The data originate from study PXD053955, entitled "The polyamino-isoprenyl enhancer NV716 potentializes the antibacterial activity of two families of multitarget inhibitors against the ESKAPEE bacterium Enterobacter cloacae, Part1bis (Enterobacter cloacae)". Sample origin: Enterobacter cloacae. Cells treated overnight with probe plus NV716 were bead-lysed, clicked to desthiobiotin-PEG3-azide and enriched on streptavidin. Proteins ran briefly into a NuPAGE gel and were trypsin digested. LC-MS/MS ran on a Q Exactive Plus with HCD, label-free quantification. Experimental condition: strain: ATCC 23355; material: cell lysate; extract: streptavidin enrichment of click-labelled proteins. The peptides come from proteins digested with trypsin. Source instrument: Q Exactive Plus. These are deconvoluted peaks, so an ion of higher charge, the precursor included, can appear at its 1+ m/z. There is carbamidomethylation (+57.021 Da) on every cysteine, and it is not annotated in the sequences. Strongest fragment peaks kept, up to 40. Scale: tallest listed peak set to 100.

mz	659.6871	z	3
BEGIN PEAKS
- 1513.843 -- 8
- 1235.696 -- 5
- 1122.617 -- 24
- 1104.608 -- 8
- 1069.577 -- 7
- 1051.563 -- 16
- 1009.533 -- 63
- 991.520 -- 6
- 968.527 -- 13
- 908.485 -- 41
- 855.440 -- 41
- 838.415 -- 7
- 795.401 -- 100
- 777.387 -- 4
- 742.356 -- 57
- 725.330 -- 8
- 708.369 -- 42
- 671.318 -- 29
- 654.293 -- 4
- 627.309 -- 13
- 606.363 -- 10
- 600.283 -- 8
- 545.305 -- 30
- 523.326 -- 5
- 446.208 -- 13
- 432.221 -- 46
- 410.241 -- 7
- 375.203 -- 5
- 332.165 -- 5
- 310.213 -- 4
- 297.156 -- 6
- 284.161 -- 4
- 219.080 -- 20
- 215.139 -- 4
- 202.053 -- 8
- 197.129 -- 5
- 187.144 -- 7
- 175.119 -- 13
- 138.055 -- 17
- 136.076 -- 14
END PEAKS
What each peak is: 175.119 y1 +R, 375.203 y3 +AE, 432.221 y4 +G, 545.305 y5 +L, 708.369 y6 +Y, 795.401 y7 +S, 908.485 y8 +L, 1009.533 y9 +T, 1122.617 y10 +L, 1235.696 y11 +L, 219.080 b2 +AM(+15.99), 332.165 b3 +L, 446.208 b4 +N, 600.283 b6 +PG, 671.318 b7 +A, 742.356 b8 +A, 855.440 b9 +L, 968.527 b10 +L, 1069.577 b11 +T, 777.387 y7-H2O, 991.520 y9-H2O, 1104.608 y10-H2O, 1513.843 y15-H2O, 654.293 b7-NH3, 725.330 b8-NH3, 838.415 b9-NH3, 1051.563 b11-H2O, 187.144 int(LT-CO), 197.129 int(LT-H2O), 215.139 int(LT), 297.156 int(PGAA), 410.241 int(PGAAL), 523.326 int(PGAALL), 136.076 Imm-Y
Ranking:
  AM(+15.99)LNPGAALLTLSYLGAER (high, 99%)
Mass error: -0.3 ppm; Share of listed intensity explained: 92%; Neutral mass: 1976.039 Da